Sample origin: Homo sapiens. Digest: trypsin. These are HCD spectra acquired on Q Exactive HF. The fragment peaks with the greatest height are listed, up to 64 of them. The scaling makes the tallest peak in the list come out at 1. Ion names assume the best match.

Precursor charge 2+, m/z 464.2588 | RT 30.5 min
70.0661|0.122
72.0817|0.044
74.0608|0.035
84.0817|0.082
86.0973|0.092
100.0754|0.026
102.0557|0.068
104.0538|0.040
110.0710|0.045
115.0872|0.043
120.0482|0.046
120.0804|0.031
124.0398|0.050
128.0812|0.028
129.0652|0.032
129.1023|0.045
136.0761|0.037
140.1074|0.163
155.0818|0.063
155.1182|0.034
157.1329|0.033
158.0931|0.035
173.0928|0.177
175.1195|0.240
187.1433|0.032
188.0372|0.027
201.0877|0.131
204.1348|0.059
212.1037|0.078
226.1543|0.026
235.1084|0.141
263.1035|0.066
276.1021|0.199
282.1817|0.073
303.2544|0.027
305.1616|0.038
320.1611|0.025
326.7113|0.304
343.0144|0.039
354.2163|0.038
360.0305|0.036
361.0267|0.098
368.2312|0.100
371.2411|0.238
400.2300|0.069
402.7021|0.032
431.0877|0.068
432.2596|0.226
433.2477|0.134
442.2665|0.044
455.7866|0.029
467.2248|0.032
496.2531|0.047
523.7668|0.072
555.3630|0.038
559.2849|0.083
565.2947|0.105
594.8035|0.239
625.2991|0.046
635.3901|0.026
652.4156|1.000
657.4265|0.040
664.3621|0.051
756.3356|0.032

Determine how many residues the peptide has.
It has 8 residues.

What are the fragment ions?
mz,ion
70.0661,immonium P
72.0817,immonium V
104.0538,immonium M
129.0652,b2
158.0931,y1-17
175.1195,y1
212.1037,b3-64
276.1021,b3
282.1817,int PK[Propionyl]
326.7113,y5^2
354.2163,y3-17
368.2312,y6-64^2
371.2411,y3
400.2300,y6^2
432.2596,precursor-64^2
555.3630,y4
635.3901,y5-17
652.4156,y5

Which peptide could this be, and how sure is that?
AGM[Oxidation]PK[Propionyl]PVR (0.90)

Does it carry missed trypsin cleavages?
Zero.

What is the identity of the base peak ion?
The peak at m/z 652.4156 is the ion y5, which here means the last 5 residues (PKPVR), charge 1+.

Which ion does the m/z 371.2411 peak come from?
It is y3 at m/z 371.2411: the last 3 residues (PVR), charge 1+.

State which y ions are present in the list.
y1, y3, y4, y5 and y6.